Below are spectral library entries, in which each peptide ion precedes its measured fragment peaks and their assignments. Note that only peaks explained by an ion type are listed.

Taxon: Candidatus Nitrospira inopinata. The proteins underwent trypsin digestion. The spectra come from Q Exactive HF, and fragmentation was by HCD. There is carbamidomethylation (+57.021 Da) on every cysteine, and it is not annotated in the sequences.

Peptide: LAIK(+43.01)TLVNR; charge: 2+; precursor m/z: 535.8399
74.06/2 (imm(T))
86.10/100 (imm(L/I))
112.09/2 (imm(R-NH3))
157.13/29 (a2)
158.09/2 (y1-NH3)
175.12/20 (y1)
185.13/33 (b2)
272.14/5 (y2-NH3)
285.19/4 (internal IK(+43.01))
289.16/7 (y2)
298.21/4 (b3)
314.21/2 (internal TLV)
371.20/2 (y3-NH3)
378.72/2 (y6-NH3++)
387.24/2 (y6++)
388.23/12 (y3)
435.27/2 (y7-NH3++)
443.78/3 (y7++)
501.32/16 (y4)
584.35/2 (y5-H2O)
585.34/2 (y5-NH3)
602.36/60 (y5)
756.44/18 (y6-NH3)
773.46/17 (y6)
869.52/9 (y7-NH3)
886.55/8 (y7)
940.56/4 (y8-NH3)
957.58/2 (y8)
Certainty: good, 90%

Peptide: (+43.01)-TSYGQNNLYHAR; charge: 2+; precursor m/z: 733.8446
101.07/4 (imm(Q))
110.07/11 (imm(H))
136.08/100 (imm(Y))
145.06/9 (b1)
157.11/3 (y1-H2O)
158.09/3 (y1-NH3)
175.12/38 (y1)
186.09/7 (internal GQ)
214.08/33 (b2-H2O)
221.09/3 (internal YG)
223.11/21 (internal SY-CO)
229.09/3 (internal NN)
232.09/4 (b2)
246.16/39 (y2)
251.10/7 (internal SY)
300.13/3 (internal GQN)
308.12/5 (internal SYG)
342.18/3 (internal NNL)
349.15/11 (internal YGQ)
366.19/4 (y3-NH3)
367.16/4 (a3)
377.15/9 (b3-H2O)
383.22/49 (y3)
395.16/4 (b3)
444.23/3 (y7++)
452.18/5 (b4)
499.74/8 (y8-NH3++)
508.26/3 (y8++)
528.26/11 (y9-NH3++)
536.77/18 (y9++)
546.28/52 (y4)
609.79/12 (y10-NH3++)
618.30/14 (y10++)
653.30/6 (y11-NH3++)
659.36/21 (y5)
661.82/11 (y11++)
756.38/5 (y6-NH3)
773.41/29 (y6)
870.42/10 (y7-NH3)
887.45/53 (y7)
921.41/3 (b8)
998.48/6 (y8-NH3)
1015.51/21 (y8)
1055.50/24 (y9-NH3)
1072.53/89 (y9)
1218.56/5 (y10-NH3)
1235.59/14 (y10)
1305.60/2 (y11-NH3)
1322.63/11 (y11)
Certainty: good, 90%

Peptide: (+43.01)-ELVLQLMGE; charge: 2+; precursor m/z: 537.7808
84.05/16 (imm(E-H2O))
86.10/44 (imm(L/I))
101.07/9 (imm(Q))
102.06/36 (imm(E))
104.05/34 (imm(M))
130.05/23 (y1-H2O)
145.06/33 (a1)
148.06/56 (y1)
173.06/99 (b1)
185.17/7 (internal LV-CO)
187.07/30 (y2-H2O)
205.08/76 (y2)
213.16/14 (internal LV)
214.15/4 (internal LQ-CO)
217.14/9 (internal LM-CO)
242.15/47 (internal LQ)
245.13/11 (internal LM)
258.15/7 (a2)
286.14/100 (b2)
336.12/9 (y3)
341.22/20 (internal VLQ)
355.23/31 (internal LQL)
357.21/10 (a3)
373.19/7 (internal QLM)
385.21/94 (b3)
449.21/5 (y4)
454.30/14 (internal LVLQ)
498.29/32 (b4)
559.26/5 (y5-H2O)
739.43/4 (b6)
Certainty: good, 90%

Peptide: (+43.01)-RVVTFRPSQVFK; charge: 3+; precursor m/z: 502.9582
112.09/6 (imm(R-NH3))
120.08/100 (imm(F))
129.10/56 (y1-H2O)
130.09/40 (y1-NH3)
147.11/41 (y1)
173.13/3 (internal VT-CO)
200.11/7 (b1)
201.12/2 (internal VT)
228.14/3 (internal QV)
276.17/6 (y2-H2O)
282.16/4 (b2-NH3)
294.18/21 (y2)
299.18/3 (b2)
313.15/6 (internal PSQ)
398.25/7 (b3)
401.74/9 (b6++)
484.78/3 (b8-H2O++)
485.28/4 (b8-H2O++ iso1)
493.78/13 (b8++)
497.28/8 (p-NH3+++)
499.30/3 (b4)
549.30/12 (b9-NH3++)
555.31/4 (y9++)
557.81/78 (b9++)
598.83/8 (b10-NH3++)
607.35/46 (b10++)
645.38/12 (y11-H2O++)
646.37/5 (b5)
654.38/3 (y11++)
672.36/5 (b11-NH3++)
680.88/24 (b11++)
705.39/6 (y6)
785.44/5 (b6-NH3)
Certainty: good, 85%

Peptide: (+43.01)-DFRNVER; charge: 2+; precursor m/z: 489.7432
72.08/14 (imm(V))
84.05/1 (imm(E-H2O))
88.04/2 (imm(D))
102.06/2 (imm(E))
112.09/4 (imm(R-NH3))
120.08/7 (imm(F))
131.05/2 (a1)
158.09/4 (y1-NH3)
159.04/1 (b1)
175.12/24 (y1)
287.14/1 (y2-NH3)
304.16/2 (y2)
328.68/2 (y5-NH3++)
337.19/2 (y5++)
402.21/5 (y6-NH3++)
403.23/2 (y3)
410.73/100 (y6++)
481.23/16 (p-NH3++)
500.25/2 (y4-NH3)
517.27/7 (y4)
576.25/1 (b4)
656.35/3 (y5-NH3)
675.32/1 (b5)
787.34/1 (b6-NH3)
804.36/2 (b6)
Certainty: good, 85%